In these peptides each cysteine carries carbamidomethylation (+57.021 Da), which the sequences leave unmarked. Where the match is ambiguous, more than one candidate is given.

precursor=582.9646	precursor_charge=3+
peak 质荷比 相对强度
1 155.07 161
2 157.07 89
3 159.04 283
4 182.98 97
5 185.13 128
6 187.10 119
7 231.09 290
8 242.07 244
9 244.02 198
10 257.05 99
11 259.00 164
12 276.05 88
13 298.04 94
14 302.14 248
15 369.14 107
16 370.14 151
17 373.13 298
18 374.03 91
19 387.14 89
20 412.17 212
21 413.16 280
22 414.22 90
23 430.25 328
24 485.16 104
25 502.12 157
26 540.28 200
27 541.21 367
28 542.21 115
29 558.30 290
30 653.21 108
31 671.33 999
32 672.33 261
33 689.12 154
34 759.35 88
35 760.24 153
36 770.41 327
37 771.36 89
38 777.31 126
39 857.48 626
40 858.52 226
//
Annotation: 671.33 y5, 857.48 y7, 430.25 y3, 770.41 y6, 373.13 b3-H2O, 558.30 y4, 413.16 y3-NH3, 672.33 y5 13C, 302.14 y2, 858.52 y7 13C, 412.17 y3-H2O, 540.28 y4-H2O, 155.07 y1, 502.12 b4-H2O, 777.31 b7, 374.03 b3-H2O 13C, 414.22 y3-NH3 13C, 771.36 y6 13C
Top hit: EFNEEGALSVLQQFK[+8.0142]
Confidence: 0.99
Not ruled out: none
Mods: a heavy SILAC label on K15 | Elemental formula: C72[13C]6H119N17[15N]2O26 | Calculated monoisotopic mass: 1745.8716 Da | Share of listed intensity explained: 60% | Cleavages seen: 8 of 14 | Source protein: Heterogeneous nuclear ribonucleoprotein R (HNRNPR, O43390) | Residues: 70-84 | Precursor neutral mass: 1745.872 Da | Residues the ladder does not order: E1-A7

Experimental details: Biological source: Homo sapiens. Instrument: Orbitrap Fusion. MS2 resolution: low (0.5 m/z tolerance).